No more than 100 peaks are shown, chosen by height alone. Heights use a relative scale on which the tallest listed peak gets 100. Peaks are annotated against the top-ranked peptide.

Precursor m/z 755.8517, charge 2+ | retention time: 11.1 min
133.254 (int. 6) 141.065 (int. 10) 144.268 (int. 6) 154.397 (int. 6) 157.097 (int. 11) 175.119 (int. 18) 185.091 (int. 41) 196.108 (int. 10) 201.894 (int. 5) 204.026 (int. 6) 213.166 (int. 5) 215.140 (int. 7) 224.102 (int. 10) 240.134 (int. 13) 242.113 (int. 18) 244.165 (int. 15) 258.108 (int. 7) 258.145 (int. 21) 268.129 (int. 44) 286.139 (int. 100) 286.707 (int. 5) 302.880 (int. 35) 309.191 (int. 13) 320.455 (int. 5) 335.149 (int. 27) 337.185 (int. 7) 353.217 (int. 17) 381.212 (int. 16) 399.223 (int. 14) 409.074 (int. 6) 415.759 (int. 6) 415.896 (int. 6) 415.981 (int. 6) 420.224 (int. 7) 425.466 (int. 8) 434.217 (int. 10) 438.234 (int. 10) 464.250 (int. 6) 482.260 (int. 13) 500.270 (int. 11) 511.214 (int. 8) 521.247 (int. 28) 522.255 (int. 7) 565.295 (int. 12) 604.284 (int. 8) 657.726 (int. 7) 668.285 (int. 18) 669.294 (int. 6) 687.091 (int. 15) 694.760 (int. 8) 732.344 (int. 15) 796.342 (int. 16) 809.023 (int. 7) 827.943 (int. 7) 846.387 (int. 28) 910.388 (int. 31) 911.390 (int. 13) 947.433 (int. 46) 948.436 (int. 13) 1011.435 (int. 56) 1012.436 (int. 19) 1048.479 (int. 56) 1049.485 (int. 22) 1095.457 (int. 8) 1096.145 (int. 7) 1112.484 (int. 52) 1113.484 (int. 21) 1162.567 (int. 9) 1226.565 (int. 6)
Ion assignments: 175.12 y1 +R; 335.15 y2 +C(cam); 434.22 y3 +V; 521.25 y4 +S; 668.29 y5 +M(ox); 796.34 y6 +Q; 910.39 y7 +N; 1011.44 y8 +T; 1112.48 y9 +T; 185.09 b2 +(+26)-TG; 286.14 b3 +T; 399.22 b4 +L; 500.27 b5 +T; 732.34 y6-CH4SO; 846.39 y7-CH4SO; 947.43 y8-CH4SO; 1048.48 y9-CH4SO; 1095.46 y9-NH3; 604.28 y10-H2O^2; 268.13 b3-H2O; 381.21 b4-H2O; 482.26 b5-H2O; 157.10 a2; 258.15 a3; 215.14 internal TL; 522.26 y4 13C; 669.29 y5 13C; 911.39 y7 13C; 948.44 y8-CH4SO 13C; 1012.44 y8 13C; 1049.49 y9-CH4SO 13C; 1113.48 y9 13C
Sequence: (+26)-TGTLTTNQM(ox)SVC(cam)R
P(correct): 0.85
Mods: an acetaldehyde adduct on the N-terminus, oxidation on M9 and carbamidomethylation on C12
Matched intensity: 70%
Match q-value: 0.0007
Precursor neutral mass: 1509.689 Da
Order not fixed by the main ion series: T1-G2

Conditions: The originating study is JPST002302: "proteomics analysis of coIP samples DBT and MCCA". Source organism: Mus musculus. Sample conditions: genotype: wild type; treatment: IgG control pull-down. Enzyme used for proteolysis: trypsin. Acquisition details: instrument Q Exactive, fragmentation HCD.